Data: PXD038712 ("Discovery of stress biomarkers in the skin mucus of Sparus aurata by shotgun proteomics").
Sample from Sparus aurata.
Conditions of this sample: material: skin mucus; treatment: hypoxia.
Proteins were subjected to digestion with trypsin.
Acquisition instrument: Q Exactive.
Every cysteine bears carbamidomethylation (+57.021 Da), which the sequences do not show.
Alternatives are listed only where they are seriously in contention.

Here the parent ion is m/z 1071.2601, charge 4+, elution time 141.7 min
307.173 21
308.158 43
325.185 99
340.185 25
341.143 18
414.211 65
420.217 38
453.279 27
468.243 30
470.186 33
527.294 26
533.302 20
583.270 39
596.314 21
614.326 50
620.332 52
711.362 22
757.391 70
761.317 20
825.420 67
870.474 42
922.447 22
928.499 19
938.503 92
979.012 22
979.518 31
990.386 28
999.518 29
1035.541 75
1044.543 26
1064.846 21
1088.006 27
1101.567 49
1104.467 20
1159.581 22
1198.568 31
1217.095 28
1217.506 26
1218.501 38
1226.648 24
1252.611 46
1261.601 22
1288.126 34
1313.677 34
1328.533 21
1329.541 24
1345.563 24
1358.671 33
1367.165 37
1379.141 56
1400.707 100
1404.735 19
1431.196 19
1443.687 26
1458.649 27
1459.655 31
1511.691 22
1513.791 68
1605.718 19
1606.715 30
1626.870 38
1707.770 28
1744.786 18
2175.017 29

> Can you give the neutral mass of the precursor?
The expression (m/z − 1.00728) × 4 evaluates to 4281.011 Da.

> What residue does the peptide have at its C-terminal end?
Arginine, R.

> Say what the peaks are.
420.217 = y4 | 533.302 = y5 +L | 620.332 = y6 +S | 757.391 = y7 +H | 870.474 = y8 +L | 999.518 = y9 +E | 1226.648 = y11 +NL | 1313.677 = y12 +S | 1400.707 = y13 +S | 1513.791 = y14 +I | 1626.870 = y15 +I | 928.499 = y17++ +TQ | 979.012 = y18++ +T | 1044.543 = y19++ +M | 1159.581 = y21++ +TE | 1217.095 = y22++ +D | 1252.611 = y23++ +A | 1288.126 = y24++ +A | 1367.165 = y26++ +GT | 1431.196 = y28++ +GA | 414.211 = b3 +IHY | 527.294 = b4 +I | 614.326 = b5 +S | 825.420 = b7 +PN | 938.503 = b8 +I | 1101.567 = b9 +Y | 1261.601 = b10 +C | 1606.715 = b14 | 1707.770 = b15 +T | 1035.541 = y19-H2O++ | 596.314 = b5-H2O | 325.185 = int(PNI) | 979.518 = y18++ M+1

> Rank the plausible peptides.
IHYISPNIYCCGAGTAADTEMTTQIISSNLELHSLSTGR, very strong

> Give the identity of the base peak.
The signal at m/z 1400.707 corresponds to y13, namely the last 13 residues (SSNLELHSLSTGR), charge 1+.